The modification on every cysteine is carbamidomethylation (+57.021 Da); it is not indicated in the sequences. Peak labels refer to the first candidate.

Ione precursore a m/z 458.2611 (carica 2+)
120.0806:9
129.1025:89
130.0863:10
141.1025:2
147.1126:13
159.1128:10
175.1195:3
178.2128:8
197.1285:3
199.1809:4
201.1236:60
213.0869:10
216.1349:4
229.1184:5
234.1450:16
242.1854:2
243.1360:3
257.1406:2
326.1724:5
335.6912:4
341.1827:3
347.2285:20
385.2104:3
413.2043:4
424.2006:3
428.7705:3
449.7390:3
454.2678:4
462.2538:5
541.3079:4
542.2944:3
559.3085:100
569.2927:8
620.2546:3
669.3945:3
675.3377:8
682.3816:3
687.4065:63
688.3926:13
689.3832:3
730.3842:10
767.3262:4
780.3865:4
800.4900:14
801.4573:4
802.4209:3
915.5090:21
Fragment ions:
129.1025 y1-H2O
130.0863 y1-NH3
147.1126 y1
201.1236 a2
213.0869 internal-PD
216.1349 y2-H2O
229.1184 b2
234.1450 y2
242.1854 internal-IK
326.1724 internal-PDI
335.6912 y6-NH3++
341.1827 internal-KPD
347.2285 y3
385.2104 b7++
413.2043 internal-PDIS
454.2678 b4
462.2538 y4
559.3085 y5
569.2927 b5
669.3945 y6-H2O
682.3816 b6
687.4065 y6
800.4900 y7
915.5090 p
ID: DIKPDISK, 0.99
PTMs: none; Chemical formula: C40H70N10O14; Calculated monoisotopic mass: 914.5073 Da; Mass error: +0.4 ppm; Matched intensity: 81%; Source protein: Ecto-NOX disulfide-thiol exchanger 2-like (LOC113496549, A0A7E5VTH0); Position in protein: 26-33; Species: Trichoplusia ni; Order not shown by the fragments: none

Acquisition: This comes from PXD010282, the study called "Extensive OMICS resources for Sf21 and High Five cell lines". The study covers Spodoptera frugiperda and Trichoplusia ni. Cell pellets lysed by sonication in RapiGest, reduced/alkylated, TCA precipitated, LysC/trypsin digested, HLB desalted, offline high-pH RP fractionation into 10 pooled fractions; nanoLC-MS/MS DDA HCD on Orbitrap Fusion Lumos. The peptides result from digestion with trypsin. Peaks come from MaxQuant's processed lists, in which most multiply charged fragments are given as 1+.